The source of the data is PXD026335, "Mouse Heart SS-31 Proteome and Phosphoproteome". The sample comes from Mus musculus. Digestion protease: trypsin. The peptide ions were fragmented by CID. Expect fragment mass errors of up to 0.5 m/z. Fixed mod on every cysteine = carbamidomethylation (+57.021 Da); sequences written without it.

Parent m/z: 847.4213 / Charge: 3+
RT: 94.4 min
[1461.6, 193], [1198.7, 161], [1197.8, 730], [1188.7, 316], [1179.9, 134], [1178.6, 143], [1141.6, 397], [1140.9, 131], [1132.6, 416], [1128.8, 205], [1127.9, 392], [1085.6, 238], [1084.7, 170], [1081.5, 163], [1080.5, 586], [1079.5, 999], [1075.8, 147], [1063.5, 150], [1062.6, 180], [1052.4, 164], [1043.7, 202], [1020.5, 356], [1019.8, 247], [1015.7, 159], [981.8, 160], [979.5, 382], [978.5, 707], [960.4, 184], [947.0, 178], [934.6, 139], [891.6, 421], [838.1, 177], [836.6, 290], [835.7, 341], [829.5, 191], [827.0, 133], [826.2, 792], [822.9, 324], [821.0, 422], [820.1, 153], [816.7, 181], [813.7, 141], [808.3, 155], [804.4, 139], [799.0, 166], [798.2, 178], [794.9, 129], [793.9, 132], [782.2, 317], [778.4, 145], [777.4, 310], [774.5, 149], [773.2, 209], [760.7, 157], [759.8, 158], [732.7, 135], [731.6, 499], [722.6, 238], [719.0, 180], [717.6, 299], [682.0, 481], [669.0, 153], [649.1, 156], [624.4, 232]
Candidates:
1. [Formyl]-EKSEFKLELDDVTSNM[Oxidation]EQIIK: leaning, 70%
2. something else: doubtful, 30%
Measured neutral mass: 2539.242 Da
Peak assignments: b10(2+) = 624.4, b5 = 649.1, b11(2+) = 682.0, b12-H2O(2+) = 722.6, b12(2+) = 731.6, y6 or b6 = 777.4, b13(2+) = 782.2, y14(2+) = 826.2, y7 = 891.6, y8 = 978.5, y8+i = 979.5, b17(2+) or y17(2+) = 1020.5, y9-NH3 = 1062.6, y9-NH3+i = 1063.5, y9 = 1079.5, y9+i = 1080.5, b18(2+) or y18(2+) = 1084.7, y19(2+) = 1127.9, b9 = 1132.6, y10 = 1178.6, b20-H2O(2+) = 1188.7, b20(2+) = 1197.8, b12 = 1461.6